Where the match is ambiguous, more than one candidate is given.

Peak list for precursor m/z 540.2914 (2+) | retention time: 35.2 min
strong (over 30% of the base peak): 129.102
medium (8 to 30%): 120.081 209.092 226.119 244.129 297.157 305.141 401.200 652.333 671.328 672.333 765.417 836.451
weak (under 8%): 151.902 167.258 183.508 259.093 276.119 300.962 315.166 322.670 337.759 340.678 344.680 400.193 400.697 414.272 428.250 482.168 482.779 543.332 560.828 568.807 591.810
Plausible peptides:
1) DKALKTFQE (99%)
Modified residues: none
Calculated mass: 1078.5659 Da
Intensity explained: 40%
Measured neutral mass: 1078.568 Da
Residues the ladder does not order: K5-F7, Q8-E9
Annotated peaks:
120.081: immonium F
226.119: b2-H2O
244.129: b2
259.093: y2-NH3
276.119: y2
297.157: b3-H2O
315.166: b3
414.272: ALKT internal
428.250: b4
482.779: y8 2+
652.333: y5
765.417: y6
836.451: y7

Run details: Protease used: Asp-N. Setup: Orbitrap Exploris 480, HCD.